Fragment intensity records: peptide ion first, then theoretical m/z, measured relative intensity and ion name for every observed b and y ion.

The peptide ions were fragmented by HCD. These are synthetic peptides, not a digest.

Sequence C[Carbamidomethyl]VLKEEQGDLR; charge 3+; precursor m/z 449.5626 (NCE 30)
175.119	14	y1
260.106	16	b2
288.203	100	y2
373.190	6	b3
380.189	2	b6++
403.230	6	y3
460.251	30	y4
487.749	30	y8++
544.291	31	y9++
588.310	19	y5
593.825	5	y10++
630.328	3	b5
717.353	16	y6
759.371	7	b6
846.395	42	y7
974.490	5	y8

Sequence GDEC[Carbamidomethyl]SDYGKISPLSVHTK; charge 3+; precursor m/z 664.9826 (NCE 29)
147.113	19	y1
173.056	38	b2
248.160	12	y2
302.098	19	b3
385.219	19	y3
391.232	50	y7++
434.748	19	y8++
484.288	12	y4
571.320	31	y5
583.848	12	y11++
606.745	12	b11++
684.404	19	y6
722.893	19	y13++
766.409	62	y14++
781.457	100	y7
846.425	62	y15++
868.489	50	y8
910.946	25	y16++
981.573	25	y9
1012.368	12	b9
1125.452	12	b10
1212.484	6	b11

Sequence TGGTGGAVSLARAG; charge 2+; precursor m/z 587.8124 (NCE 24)
159.076	40	b2
216.098	36	b3
303.178	17	y3
317.146	27	b4
374.167	8	b5
374.215	27	y4
431.188	4	b6
480.267	8	y11++
487.299	20	y5
502.226	15	b7
508.778	24	y12++
514.778	19	b12++
537.289	17	y13++
550.296	12	b13++
574.331	100	y6
601.294	19	b8
673.399	51	y7
688.326	3	b9
744.436	17	y8
801.458	26	y9
858.479	43	y10
872.447	2	b11
959.527	15	y11
1016.548	16	y12
1073.570	5	y13

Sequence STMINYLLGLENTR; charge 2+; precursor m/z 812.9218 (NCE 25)
175.119	3	y1
189.087	4	b2
276.167	3	y2
320.127	22	b3
390.210	8	y3
433.212	12	b4
519.252	21	y4
547.254	5	b5
632.336	13	y5
653.362	2	y11++
689.358	100	y6
710.318	13	b6
718.882	2	y12++
802.442	61	y7
823.402	10	b7
915.526	46	y8
936.486	6	b8
993.507	3	b9
1078.589	28	y9
1106.591	3	b10
1192.632	51	y10
1305.716	11	y11
1436.757	3	y12

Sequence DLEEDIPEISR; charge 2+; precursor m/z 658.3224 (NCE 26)
175.119	6	y1
229.118	26	b2
262.151	8	y2
358.161	13	b3
375.235	7	y3
487.203	7	b4
504.278	4	y4
544.267	5	y9++
601.330	100	y5
602.230	19	b5
714.414	18	y6
715.314	10	b6
829.441	25	y7
958.484	32	y8
1087.527	20	y9

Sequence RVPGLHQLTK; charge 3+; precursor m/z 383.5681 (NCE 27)
147.113	24	y1
177.118	1	b3++
248.160	13	y2
256.177	10	b2
313.685	31	y5++
330.701	30	b6++
361.245	8	y3
370.227	2	y6++
394.730	100	b7++
410.251	42	b4
447.264	6	y8++
451.272	29	b8++
489.303	17	y4
501.796	10	b9++
523.335	60	b5
626.362	16	y5
660.394	21	b6
788.453	2	b7
796.468	1	y7
893.520	2	y8